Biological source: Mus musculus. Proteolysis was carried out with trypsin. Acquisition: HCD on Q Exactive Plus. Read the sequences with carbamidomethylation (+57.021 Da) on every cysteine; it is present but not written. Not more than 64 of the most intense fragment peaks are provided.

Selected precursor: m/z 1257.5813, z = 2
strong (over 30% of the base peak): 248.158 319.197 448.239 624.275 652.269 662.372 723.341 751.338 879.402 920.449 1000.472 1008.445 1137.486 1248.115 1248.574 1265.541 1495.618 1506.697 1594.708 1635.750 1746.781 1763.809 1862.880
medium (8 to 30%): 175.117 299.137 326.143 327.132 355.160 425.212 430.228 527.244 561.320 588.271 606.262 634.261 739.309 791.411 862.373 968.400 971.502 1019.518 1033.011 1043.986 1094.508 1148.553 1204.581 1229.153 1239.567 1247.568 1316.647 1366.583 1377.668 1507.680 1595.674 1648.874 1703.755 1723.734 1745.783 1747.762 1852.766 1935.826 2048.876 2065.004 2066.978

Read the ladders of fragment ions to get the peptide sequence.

The uncharged mass of the precursor at m/z 1257.5813 (2+) is 2513.148 Da.

y series (read from the C-terminus; start 19.018, water plus a proton):
y2 248.158: +229.140 = a gap that fits K + T (order open)
y3 319.197: +71.039 = A
y4 448.239: +129.042 = E
y5 561.320: +113.081 = L/I
y6 662.372: +101.052 = T
y7 791.411: +129.039 = E
y8 920.449: +129.038 = E
y9 1019.518: +99.069 = V
y10 1148.553: +129.035 = E
y12 1377.668: +229.115 = a gap that fits Q + T (order open)
y13 1506.697: +129.029 = E
y14 1635.750: +129.053 = E
y15 1763.809: +128.059 = Q
y16 1862.880: +99.071 = V
Gap between the last y ion and the whole peptide (MH+): 651.28 = residues not identified by this step

From a start of one proton (1.007), the b ions read from the N-terminal end:
b2 327.132: +326.125 = possibly Y + Y
b? 652.269: +325.137 = residues not identified by this step
b? 751.338: +99.069 = V
b? 879.402: +128.064 = Q
b? 1008.445: +129.043 = E
b? 1137.486: +129.041 = E
b? 1265.541: +128.055 = Q
b? 1366.583: +101.042 = T
b? 1495.618: +129.035 = E
b? 1723.734: +228.116 = a gap that fits D + L/I, or E + V (order open)
b? 1852.766: +129.032 = E

Together the steps give {326.125}{325.137}VQEEQTEVEETLEA{229.140}, with each open stretch written as its mass. I and L are not distinguished.

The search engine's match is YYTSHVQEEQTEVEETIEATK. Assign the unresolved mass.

326.125: YY, 326.127 by calculation
325.137: TSH, 325.139 by calculation
229.140: TK, 229.143 by calculation
Total: 2513.145 Da calculated, 2513.148 Da from the precursor.

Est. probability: 99%
Assignments:
  248.158 y2
  299.137 a2
  319.197 y3
  326.143 internal-TSH
  327.132 b2
  425.212 internal-TSHV
  430.228 y4-H2O
  448.239 y4
  561.320 y5
  624.275 b10-H2O²⁺
  634.261 b5-H2O
  652.269 b5
  662.372 y6
  723.341 a6
  739.309 b12-H2O²⁺
  751.338 b6
  791.411 y7
  862.373 b14²⁺
  879.402 b7
  920.449 y8
  968.400 b16-H2O²⁺
  1000.472 y17²⁺
  1008.445 b8
  1019.518 y9
  1043.986 y18²⁺
  1094.508 y19²⁺
  1137.486 b9
  1148.553 y10
  1248.574 p-H2O²⁺
  1265.541 b10
  1366.583 b11
  1377.668 y12
  1495.618 b12
  1506.697 y13
  1594.708 b13
  1635.750 y14
  1723.734 b14
  1745.783 y15-H2O
  1746.781 y15-NH3
  1763.809 y15
  1852.766 b15
  1862.880 y16
  1935.826 b16-H2O
  2048.876 b17-H2O